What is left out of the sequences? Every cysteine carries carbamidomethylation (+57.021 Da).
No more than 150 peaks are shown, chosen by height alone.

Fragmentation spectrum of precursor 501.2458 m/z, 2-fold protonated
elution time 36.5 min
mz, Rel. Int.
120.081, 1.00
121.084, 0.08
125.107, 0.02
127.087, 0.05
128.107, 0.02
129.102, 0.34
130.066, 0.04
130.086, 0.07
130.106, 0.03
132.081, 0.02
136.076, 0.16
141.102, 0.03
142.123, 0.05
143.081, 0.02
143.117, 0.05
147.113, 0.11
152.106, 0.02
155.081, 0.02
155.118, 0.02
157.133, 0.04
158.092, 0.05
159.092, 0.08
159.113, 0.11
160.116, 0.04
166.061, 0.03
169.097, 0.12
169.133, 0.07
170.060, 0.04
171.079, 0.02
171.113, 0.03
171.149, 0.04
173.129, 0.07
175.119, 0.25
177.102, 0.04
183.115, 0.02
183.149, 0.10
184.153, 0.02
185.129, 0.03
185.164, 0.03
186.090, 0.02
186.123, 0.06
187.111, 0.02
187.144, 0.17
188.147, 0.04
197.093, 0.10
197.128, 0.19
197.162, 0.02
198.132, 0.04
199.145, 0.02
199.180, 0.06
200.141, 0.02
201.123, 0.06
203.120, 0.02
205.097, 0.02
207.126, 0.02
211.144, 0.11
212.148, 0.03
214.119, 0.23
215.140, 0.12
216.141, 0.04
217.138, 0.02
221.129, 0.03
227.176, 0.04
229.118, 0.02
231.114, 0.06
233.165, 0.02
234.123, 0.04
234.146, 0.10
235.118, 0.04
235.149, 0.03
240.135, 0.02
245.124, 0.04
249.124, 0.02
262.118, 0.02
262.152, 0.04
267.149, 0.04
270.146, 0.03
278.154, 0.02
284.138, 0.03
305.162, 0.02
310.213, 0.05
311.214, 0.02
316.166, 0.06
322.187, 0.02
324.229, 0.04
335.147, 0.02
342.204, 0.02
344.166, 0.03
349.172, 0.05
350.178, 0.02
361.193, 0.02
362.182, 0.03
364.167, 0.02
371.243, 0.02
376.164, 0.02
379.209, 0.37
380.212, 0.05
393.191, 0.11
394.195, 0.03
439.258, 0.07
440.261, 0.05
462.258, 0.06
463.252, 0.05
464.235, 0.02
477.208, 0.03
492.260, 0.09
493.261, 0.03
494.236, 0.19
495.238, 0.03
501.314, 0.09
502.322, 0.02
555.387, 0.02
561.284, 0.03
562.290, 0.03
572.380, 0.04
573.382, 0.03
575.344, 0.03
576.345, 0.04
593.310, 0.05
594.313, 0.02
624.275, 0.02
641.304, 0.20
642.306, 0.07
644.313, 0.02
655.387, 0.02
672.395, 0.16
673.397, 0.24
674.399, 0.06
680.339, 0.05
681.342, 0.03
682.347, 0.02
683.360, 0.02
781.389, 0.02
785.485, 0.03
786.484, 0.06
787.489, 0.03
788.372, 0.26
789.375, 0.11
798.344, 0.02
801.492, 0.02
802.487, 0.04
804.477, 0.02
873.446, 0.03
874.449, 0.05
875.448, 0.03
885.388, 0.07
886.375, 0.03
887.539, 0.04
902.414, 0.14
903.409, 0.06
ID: VNFFDGFR (confidence 99%)
Modifications: none; Monoisotopic mass: 1000.4767 Da; Error: +0.4 ppm; Share of listed intensity explained: 36%; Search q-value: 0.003; Precursor neutral mass: 1000.477 Da; Specificity: one end was not made by the enzyme
Annotation:
175.119	y1
322.187	y2
379.209	y3
494.236	y4
641.304	y5
788.372	y6
902.414	y7
214.119	b2
158.092	y1-17
305.162	y2-17
362.182	y3-17
477.208	y4-17
624.275	y5-17
885.388	y7-17
197.093	b2-17
186.123	a2
120.081	Imm-F
121.084	Imm-F iso1
380.212	y3 iso1
495.238	y4 iso1
642.306	y5 iso1
789.375	y6 iso1

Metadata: The sample was digested using trypsin. For these measurements the instrument was Q Exactive HF and fragmentation was done by HCD.